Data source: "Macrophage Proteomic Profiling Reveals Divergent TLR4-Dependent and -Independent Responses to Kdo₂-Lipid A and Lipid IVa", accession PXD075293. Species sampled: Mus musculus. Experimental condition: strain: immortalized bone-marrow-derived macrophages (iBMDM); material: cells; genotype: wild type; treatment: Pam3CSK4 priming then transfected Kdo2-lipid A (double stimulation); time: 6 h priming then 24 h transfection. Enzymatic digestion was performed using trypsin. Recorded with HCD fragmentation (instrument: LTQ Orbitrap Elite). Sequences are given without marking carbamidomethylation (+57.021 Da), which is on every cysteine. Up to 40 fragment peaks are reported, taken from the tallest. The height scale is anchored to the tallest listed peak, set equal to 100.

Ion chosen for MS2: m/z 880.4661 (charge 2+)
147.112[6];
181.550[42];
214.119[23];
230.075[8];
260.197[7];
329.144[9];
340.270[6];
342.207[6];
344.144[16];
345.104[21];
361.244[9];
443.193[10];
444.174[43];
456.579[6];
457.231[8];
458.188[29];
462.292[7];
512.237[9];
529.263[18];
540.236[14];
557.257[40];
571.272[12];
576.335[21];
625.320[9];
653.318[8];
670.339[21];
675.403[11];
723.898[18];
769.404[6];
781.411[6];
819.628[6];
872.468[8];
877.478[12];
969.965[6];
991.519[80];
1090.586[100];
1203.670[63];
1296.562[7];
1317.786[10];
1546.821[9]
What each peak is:
147.112,y1
260.197,y2
361.244,y3
462.292,y4
576.335,y5
675.403,y6
877.478,y7
991.519,y8
1090.586,y9
1203.670,y10
1546.821,y13
214.119,b2
329.144,b3
444.174,b4
557.257,b5
670.339,b6
769.404,b7
653.318,b6-17
529.263,a5
230.075,int ND
344.144,int DDI
345.104,int NDD
457.231,int DDII
458.188,int NDDI
Plausible peptides:
1. VNDDIIVNW[Oxidation]VNTTLK	0.90
Elemental formula: C78H126N20O26 | Calculated monoisotopic mass: 1758.9152 Da | Share of listed intensity explained: 77% | Protein match: Plastin-2 (Lcp1, Q61233) | Measured neutral mass: 1758.918 Da | Order not shown by the fragments: V1-N2